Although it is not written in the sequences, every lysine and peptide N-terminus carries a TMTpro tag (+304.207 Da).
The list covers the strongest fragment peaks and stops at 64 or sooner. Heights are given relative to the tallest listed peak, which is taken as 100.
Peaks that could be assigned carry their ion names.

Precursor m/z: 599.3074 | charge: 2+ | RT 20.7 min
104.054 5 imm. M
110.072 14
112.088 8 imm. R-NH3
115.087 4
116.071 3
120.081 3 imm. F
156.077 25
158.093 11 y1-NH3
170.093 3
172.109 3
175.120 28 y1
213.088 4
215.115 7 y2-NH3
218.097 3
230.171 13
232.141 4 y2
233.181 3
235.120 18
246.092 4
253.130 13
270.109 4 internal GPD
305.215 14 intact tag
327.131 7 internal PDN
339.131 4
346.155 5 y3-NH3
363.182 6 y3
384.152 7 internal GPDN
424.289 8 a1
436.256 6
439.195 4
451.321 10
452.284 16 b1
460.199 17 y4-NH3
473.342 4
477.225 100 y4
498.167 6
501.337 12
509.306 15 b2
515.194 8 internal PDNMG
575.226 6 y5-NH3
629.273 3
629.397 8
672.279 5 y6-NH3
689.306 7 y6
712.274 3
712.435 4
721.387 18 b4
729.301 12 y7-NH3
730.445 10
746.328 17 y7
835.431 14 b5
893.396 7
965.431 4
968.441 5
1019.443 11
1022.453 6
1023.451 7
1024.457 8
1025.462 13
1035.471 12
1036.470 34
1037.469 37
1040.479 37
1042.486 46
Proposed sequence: FGPDNMGR
Confidence: 99%
Mass error: +5.8 ppm | Bonds covered: 6 of 7 | Measured neutral mass: 1196.600 Da

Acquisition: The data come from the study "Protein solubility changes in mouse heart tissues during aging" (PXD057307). Species of origin: Mus musculus. Sample details: material: heart tissue; fraction: 31. The peptides result from digestion with trypsin. Precursors were fragmented using HCD; instrument: Q Exactive HF.